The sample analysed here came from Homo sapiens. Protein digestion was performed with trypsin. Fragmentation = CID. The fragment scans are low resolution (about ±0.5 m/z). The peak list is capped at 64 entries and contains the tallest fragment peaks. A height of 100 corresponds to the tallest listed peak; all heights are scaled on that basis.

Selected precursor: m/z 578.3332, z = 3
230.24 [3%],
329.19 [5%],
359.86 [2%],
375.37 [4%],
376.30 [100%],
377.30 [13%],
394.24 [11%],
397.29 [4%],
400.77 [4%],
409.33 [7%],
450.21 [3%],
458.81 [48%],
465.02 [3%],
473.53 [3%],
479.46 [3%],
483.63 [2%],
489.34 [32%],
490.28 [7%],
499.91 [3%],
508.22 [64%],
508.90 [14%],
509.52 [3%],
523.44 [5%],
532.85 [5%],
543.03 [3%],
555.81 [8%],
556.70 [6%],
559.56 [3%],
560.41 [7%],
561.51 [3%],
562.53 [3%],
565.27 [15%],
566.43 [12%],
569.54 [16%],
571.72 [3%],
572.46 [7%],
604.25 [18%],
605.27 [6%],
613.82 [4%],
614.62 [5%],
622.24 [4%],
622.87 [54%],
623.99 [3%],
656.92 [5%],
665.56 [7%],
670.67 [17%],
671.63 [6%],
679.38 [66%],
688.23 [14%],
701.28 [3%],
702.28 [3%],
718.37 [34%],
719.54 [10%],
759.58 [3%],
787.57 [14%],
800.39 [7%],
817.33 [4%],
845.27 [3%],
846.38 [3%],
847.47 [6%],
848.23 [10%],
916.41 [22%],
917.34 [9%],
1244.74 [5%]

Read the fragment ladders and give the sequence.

Precursor (3+) at m/z 578.3332: neutral mass 1731.978 Da.

y ions, from the C-terminus, starting at water plus a proton (19.018):
y1 376.30: +357.28 = K(+229.16)
y2 489.34: +113.04 = L/I
y3 604.25: +114.91 = D
y4 718.37: +114.12 = N
y5 817.33: +98.96 = V
What remains between the final y ion and the whole peptide (MH+)? 915.66 = a stretch of undetermined residues

b ions read from the N-terminal end; the starting point is a proton (1.007):
b1 329.19: +328.18 = V with the terminal +229.16
b ion 560.41: +231.22 = tentatively A + C(+57.02), order unknown
b ion 688.23: +127.82 = Q
b ion 787.57: +99.34 = V
b ion 916.41: +128.84 = E
b ion 1244.74: +328.33 = a stretch of undetermined residues
From the end of the b ladder to the whole peptide (MH+, less water): 470.23 = tentatively K(+229.16) + L/I, order unknown

Result: [TMT6plex]-V<231.22>QVEVNDLK[TMT6plex], incomplete where a mass is shown. Any L could be I.

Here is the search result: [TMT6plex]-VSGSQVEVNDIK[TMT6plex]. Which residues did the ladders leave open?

- SGS: calculated 231.086, observed 231.22
Its calculated mass is 1731.977 Da, and the precursor gives 1731.978.

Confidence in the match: 99%
Peak assignments: b1 (329.19), y4++ (359.86), y1 (376.30), y1 isotope (377.30), b6++ (394.24), y5++ (409.33), b7++ (458.81), y2 (489.34), y2 isotope (490.28), b8++ (508.22), y7++ (523.44), b4 (560.41), b4 isotope (561.51), b9++ (565.27), y3 (604.25), y3 isotope (605.27), b10++ (622.87), b11++ (679.38), b5 (688.23), y4 (718.37), y4 isotope (719.54), b6 (787.57), y5-NH3 (800.39), y5 (817.33), b7 (916.41), b7 isotope (917.34), b10 (1244.74)